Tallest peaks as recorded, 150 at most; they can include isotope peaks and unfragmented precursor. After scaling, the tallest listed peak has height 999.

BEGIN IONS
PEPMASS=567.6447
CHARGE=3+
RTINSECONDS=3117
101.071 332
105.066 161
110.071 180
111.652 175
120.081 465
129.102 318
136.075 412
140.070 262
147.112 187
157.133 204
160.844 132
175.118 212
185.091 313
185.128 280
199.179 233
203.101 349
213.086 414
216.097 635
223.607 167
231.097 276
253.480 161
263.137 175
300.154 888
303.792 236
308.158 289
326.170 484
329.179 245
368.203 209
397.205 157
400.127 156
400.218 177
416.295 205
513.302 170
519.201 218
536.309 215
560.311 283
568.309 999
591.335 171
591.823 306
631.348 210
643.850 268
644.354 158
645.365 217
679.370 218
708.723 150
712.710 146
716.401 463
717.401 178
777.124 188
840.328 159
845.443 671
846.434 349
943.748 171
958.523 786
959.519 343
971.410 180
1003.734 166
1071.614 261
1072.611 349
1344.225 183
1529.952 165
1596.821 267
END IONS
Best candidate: ETLASQLLEANDKLR
Conf.: very high, 99%
Modified residues: none
Chemical formula: C72H125N21O26
Calculated monoisotopic mass: 1699.9105 Da
From protein: GRIP and coiled-coil domain-containing protein 2-like (LOC116301995, A0A6P8IJG5)
Residues: 804-818
Ions assigned: 101.07 [immonium Q] | 175.12 [y1] | 203.10 [a2] | 213.09 [b2-H2O] | 231.10 [b2] | 326.17 [b3-H2O] | 329.18 [internal-SQL] | 397.21 [b4-H2O] | 400.22 [internal-LASQ] | 416.30 [y3] | 536.31 [y9++] | 591.34 [y10-H2O++] | 591.82 [y10-NH3++] | 643.85 [y11++] | 644.35 [y11++ iso1] | 645.37 [y5] | 679.37 [y12++] | 716.40 [y6] | 717.40 [y6 iso1] | 845.44 [y7] | 958.52 [y8] | 959.52 [y8 iso1] | 1071.61 [y9] | 1072.61 [y9 iso1]

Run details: The sample was prepared from Actinia fragacea. The peptides come from proteins digested with trypsin. Instrument = Q Exactive HF.